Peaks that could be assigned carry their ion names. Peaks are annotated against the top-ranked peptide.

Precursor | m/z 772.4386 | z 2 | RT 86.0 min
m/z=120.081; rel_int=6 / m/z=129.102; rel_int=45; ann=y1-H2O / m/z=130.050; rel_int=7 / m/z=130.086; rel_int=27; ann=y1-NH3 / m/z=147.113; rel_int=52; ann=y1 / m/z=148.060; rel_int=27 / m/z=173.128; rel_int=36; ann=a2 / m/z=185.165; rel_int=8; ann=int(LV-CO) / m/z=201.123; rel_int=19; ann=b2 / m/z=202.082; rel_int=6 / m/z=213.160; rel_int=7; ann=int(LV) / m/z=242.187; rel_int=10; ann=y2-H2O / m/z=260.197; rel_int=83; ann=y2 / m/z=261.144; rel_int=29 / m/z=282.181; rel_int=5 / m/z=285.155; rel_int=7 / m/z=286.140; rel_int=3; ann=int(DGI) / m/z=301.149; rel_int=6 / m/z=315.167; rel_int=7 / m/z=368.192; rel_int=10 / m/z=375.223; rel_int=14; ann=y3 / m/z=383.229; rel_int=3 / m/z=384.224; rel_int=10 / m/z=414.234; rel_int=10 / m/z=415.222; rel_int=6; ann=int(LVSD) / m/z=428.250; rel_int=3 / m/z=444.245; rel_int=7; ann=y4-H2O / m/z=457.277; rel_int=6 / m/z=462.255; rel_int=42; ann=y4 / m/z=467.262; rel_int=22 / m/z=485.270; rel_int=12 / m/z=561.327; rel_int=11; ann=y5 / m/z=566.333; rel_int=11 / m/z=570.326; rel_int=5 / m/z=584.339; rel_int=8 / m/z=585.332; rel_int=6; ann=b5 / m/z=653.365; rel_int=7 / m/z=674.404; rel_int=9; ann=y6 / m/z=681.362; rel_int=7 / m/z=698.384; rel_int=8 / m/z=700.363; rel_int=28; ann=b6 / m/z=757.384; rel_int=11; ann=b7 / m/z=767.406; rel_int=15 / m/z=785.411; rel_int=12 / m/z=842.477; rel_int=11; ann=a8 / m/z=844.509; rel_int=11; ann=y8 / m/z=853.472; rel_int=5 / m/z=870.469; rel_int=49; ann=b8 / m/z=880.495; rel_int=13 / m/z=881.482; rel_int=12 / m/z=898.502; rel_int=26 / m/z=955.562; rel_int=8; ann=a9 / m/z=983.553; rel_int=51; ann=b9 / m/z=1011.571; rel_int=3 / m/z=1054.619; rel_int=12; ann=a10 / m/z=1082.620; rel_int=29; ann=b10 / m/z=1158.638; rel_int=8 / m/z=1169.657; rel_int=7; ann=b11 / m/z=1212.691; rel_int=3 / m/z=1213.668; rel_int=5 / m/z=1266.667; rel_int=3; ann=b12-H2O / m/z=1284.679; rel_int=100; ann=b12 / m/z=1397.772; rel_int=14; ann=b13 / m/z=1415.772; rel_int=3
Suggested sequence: SLLRDDGILVSDLK (50%); or SILRDDGILVSDLK (50%)
These differ only by I and L, which have the same mass.
Precursor neutral mass: 1542.863 Da

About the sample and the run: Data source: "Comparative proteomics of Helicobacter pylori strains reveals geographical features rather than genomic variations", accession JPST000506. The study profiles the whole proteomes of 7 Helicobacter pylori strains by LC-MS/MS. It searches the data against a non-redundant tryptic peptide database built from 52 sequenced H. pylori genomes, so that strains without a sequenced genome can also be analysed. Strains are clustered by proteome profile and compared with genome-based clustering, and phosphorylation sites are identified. Conditions of this sample: organism: Helicobacter pylori. Digested with trypsin.